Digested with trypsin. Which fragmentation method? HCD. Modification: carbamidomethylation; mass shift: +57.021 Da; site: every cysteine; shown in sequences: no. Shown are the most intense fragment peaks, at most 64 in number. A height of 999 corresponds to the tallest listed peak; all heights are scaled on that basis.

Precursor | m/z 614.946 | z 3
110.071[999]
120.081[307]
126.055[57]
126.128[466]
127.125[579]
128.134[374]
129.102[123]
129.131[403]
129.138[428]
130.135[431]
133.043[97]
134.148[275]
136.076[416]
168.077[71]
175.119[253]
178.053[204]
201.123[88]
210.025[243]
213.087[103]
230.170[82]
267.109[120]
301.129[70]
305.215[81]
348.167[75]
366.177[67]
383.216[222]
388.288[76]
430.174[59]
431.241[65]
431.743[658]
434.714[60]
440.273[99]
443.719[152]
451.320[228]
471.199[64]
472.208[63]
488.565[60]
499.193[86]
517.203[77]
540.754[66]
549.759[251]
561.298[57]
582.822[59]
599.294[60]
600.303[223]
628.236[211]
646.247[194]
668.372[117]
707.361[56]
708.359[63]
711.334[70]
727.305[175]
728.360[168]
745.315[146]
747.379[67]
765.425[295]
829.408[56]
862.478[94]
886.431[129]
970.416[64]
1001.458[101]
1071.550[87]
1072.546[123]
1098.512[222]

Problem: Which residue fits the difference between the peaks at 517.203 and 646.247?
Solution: The gap amounts to 129.044; the matching residue is glutamate (E) at residue mass 129.043.

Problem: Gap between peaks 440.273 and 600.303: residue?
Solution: The distance between the peaks is 160.030, which fits the residue mass of cysteine (C) with carbamidomethylation, 160.031.

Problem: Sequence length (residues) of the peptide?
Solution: It contains 15 residues.

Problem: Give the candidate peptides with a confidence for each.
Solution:
1. ESYHEVPDGTQCHRK | confident, 99%

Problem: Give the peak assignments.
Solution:
imm H 110.071
y1-18 129.102
imm C(cam) 133.043
imm Y 136.076
int HEV-18 348.167
int HEV 366.177
int YHE 430.174
y7-18^2+ 434.714
y3 440.273
y7^2+ 443.719
y12^3+ 488.565
b4-18 499.193
b4 517.203
y9-18^2+ 540.754
y9^2+ 549.759
y10^2+ 599.294
y4 600.303
b5-18 628.236
b5 646.247
y5-17 711.334
b6-18 727.305
y5 728.360
b6 745.315
y6 829.408
y7 886.431
y8 1001.458
y9 1098.512